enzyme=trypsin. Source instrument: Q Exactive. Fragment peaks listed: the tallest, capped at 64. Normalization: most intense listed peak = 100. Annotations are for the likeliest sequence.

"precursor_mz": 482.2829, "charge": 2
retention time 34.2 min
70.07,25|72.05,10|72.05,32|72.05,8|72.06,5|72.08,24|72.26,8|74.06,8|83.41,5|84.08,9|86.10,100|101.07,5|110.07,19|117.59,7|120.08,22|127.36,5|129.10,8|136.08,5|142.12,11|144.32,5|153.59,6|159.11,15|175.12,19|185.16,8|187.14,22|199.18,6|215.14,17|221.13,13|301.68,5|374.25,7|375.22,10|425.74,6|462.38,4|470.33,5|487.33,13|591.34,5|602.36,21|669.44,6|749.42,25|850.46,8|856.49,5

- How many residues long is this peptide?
  The peptide has 8 residues.

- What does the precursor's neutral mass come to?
  The neutral mass is 962.551 Da, from (m/z − 1.00728) × 2.

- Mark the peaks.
  175.12: y1 +R
374.25: y3 +AK
487.33: y4 +I
602.36: y5 +D
301.68: y5++
749.42: y6 +F
375.22: y6++
425.74: y7++ +T
215.14: b2 +IT
187.14: a2
74.06: Imm-T
84.08: Imm-K-NH3
86.10: Imm-L/I
120.08: Imm-F

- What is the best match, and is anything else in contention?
  ITFDIAKR
Posterior probability: 99%
Next best: nothing close